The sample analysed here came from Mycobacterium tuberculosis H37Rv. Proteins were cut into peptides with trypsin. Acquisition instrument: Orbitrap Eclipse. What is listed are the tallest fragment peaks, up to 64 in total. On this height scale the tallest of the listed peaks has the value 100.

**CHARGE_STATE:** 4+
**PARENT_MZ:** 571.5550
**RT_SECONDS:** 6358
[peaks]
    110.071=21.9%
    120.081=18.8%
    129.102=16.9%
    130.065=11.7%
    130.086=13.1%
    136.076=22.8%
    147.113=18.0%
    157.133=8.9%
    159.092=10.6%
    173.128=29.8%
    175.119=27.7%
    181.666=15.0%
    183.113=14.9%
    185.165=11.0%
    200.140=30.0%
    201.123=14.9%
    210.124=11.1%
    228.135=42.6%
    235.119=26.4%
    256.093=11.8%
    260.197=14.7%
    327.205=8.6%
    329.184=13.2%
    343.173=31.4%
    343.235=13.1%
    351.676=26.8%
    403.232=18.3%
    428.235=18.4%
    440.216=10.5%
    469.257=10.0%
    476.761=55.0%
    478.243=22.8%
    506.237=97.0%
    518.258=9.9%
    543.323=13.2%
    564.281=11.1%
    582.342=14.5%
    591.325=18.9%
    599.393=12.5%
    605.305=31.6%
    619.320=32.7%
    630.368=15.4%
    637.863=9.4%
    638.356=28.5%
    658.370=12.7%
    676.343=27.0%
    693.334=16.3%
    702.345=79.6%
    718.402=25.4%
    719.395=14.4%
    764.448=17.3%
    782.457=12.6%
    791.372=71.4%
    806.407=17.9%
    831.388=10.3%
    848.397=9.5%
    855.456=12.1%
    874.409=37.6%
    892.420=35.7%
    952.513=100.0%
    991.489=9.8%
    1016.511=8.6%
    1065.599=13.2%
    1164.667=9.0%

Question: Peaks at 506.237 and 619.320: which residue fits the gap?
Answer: A residue mass of 113.084, that of leucine or isoleucine (L/I), matches the observed gap of 113.083.

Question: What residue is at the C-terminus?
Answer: K (lysine).

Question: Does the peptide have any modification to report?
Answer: No reportable modification.

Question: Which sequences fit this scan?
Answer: {"RGEYLGDTVQVIPHITDEIK": "high"}

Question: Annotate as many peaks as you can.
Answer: 110.07 [H immonium] | 129.10 [y1-H2O] | 130.09 [y1-NH3] | 136.08 [Y immonium] | 147.11 [y1] | 173.13 [int(TV-CO)] | 183.11 [int(TV-H2O)] | 200.14 [int(VQ-CO)] | 201.12 [int(TV)] | 228.14 [int(VQ)] | 235.12 [int(PH)] | 260.20 [y2] | 327.21 [int(VQV)] | 329.18 [int(TVQ)] | 343.17 [b3] | 428.24 [y7 2+] | 476.76 [y8 2+] | 478.24 [a4] | 506.24 [b4] | 564.28 [int(PHITD)] | 591.33 [a5] | 619.32 [b5] | 637.86 [y11-H2O 2+] | 638.36 [y11-NH3 2+] | 676.34 [b6] | 718.40 [y6] | 791.37 [b7] | 855.46 [y7] | 874.41 [b8-H2O] | 892.42 [b8] | 952.51 [y8] | 991.49 [b9] | 1065.60 [y9] | 1164.67 [y10]
Likely also present: IAFHLLSVEPSDIDR (3+), giving 175.12 [y1] | 403.23 [y3] | 469.26 [b4] | 518.26 [y4] | 582.34 [b5] | 702.35 [y6] | 782.46 [b7] | 831.39 [y7]